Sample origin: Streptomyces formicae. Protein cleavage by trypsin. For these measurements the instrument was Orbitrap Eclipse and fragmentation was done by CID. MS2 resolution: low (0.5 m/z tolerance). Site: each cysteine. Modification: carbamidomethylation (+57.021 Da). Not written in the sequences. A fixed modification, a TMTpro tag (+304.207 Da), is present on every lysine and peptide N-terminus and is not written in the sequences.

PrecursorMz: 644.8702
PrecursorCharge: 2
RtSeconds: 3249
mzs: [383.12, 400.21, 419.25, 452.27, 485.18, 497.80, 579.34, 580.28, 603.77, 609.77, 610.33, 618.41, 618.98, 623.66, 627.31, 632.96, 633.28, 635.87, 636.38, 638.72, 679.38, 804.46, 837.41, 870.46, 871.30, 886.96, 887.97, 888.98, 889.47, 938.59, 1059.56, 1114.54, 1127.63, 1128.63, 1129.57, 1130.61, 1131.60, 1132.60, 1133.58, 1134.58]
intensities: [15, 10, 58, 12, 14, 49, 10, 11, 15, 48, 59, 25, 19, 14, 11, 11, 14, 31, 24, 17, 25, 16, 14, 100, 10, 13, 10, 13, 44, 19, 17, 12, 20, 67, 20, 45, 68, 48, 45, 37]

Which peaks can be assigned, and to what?
  383.12 y3-NH3
  400.21 y3
  419.25 b1
  610.33 y5
  635.87 parent-H2O^2
  679.38 b3
  870.46 y7
  871.30 y7 iso1
  889.47 b5
  1114.54 b7

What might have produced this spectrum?
NPYPLPQR (prob. 95%)

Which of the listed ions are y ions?
y3, y5 and y7.